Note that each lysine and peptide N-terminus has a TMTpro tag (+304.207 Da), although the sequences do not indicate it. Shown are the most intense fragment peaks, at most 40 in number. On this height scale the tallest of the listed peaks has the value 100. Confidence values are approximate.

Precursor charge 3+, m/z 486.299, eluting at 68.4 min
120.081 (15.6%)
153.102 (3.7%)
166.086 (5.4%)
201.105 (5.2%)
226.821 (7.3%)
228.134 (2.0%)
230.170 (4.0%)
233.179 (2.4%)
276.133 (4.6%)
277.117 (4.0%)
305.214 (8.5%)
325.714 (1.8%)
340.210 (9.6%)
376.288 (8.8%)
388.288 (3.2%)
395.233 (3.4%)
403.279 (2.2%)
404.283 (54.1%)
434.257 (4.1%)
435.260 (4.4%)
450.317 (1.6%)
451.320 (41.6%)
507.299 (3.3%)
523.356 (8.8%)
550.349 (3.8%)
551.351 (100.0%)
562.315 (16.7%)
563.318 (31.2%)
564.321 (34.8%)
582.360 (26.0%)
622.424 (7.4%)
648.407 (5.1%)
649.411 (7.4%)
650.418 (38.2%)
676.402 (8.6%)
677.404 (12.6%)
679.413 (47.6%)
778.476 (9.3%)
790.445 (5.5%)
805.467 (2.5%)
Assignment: VFVQPMK (confidence 99%)
Mods: only the fixed ones
Calculated mass: 1455.8769 Da
Explained intensity: 68%
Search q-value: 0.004
Observed mass: 1455.875 Da
Residues whose order the peaks leave open: none
What each peak is: 451.320 [y1] | 582.360 [y2] | 679.413 [y3] | 340.210 [y3++] | 404.283 [b1] | 551.351 [b2] | 650.418 [b3] | 778.476 [b4] | 790.445 [y4-NH3] | 376.288 [a1] | 523.356 [a2] | 622.424 [a3] | 228.134 [int VQ] | 120.081 [imm(F)] | 305.214 [whole tag]

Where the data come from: Digestion was done with trypsin. MS used: Orbitrap Fusion Lumos.